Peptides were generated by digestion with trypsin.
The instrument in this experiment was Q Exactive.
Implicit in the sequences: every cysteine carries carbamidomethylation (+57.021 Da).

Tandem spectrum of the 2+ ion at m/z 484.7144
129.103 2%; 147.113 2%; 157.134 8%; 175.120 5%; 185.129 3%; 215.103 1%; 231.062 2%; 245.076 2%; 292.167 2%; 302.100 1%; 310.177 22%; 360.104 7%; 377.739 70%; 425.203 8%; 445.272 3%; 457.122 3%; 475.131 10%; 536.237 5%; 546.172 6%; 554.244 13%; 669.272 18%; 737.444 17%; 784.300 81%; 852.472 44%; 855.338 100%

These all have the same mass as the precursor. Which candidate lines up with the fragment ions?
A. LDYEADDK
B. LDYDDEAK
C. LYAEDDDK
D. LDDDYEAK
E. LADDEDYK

Answer: E (LADDEDYK). Number of matched b and y ions: 2 for A, 2 for B, 2 for C, 2 for D and 8 for E.

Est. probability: 99%
Fragment annotation:
147.11 → y1
310.18 → y2
425.20 → y3
554.24 → y4
669.27 → y5
784.30 → y6
855.34 → y7
185.13 → b2
129.10 → y1-H2O
292.17 → y2-H2O
536.24 → y4-H2O
157.13 → a2
231.06 → internal-DD
245.08 → internal-DE
302.10 → internal-ADD
360.10 → internal-DDE
475.13 → internal-DDED